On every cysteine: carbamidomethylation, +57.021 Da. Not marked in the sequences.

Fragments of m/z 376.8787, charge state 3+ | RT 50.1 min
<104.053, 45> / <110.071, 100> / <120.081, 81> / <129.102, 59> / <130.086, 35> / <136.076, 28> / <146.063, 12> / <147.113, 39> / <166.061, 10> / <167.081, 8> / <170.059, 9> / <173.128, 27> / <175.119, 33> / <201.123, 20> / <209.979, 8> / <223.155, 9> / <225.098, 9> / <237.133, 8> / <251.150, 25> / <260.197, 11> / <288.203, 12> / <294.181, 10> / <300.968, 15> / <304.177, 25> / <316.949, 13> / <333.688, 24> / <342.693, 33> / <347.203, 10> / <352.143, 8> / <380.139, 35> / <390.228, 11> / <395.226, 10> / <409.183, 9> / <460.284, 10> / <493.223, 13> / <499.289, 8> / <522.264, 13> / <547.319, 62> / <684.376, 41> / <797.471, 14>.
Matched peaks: 110.071 = immonium H; 547.319 = y5+; 104.053 = immonium M; 684.376 = y6+; 342.693 = y6++; 175.119 = y1+; 173.128 = int SL-CO; 251.150 = int IH; 333.688 = y6-H2O++; 201.123 = int SL; 797.471 = y7+; 390.228 = y7-H2O++; 460.284 = y4+; 347.203 = y3+; 225.098 = int HS; 223.155 = int IH-CO; 499.289 = y9++
Interpretation: MSLIHSIATR, near certain, 99%
Molecular formula: C48H85N15O14S
Matched intensity: 51%
Cleavages seen: 7 of 9
Protein match: Mediator of RNA polymerase II transcription subunit 23 (MED23, Q9ULK4)
Position in protein: 537-546

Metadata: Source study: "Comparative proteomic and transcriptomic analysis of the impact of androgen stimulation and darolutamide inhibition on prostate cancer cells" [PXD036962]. Sample species: Homo sapiens. VCaP cells lysed in 5% SDS, trypsin digestion (S-trap), high-pH reverse phase fractionation into 6 fractions, 2 h nanoLC-MS/MS on Q Exactive Plus, label-free quantification with MaxQuant. Recorded for this sample: strain: VCaP; material: prostate cancer cell line. Enzyme used for proteolysis: trypsin. Spectra were acquired by HCD fragmentation; the instrument was Q Exactive Plus.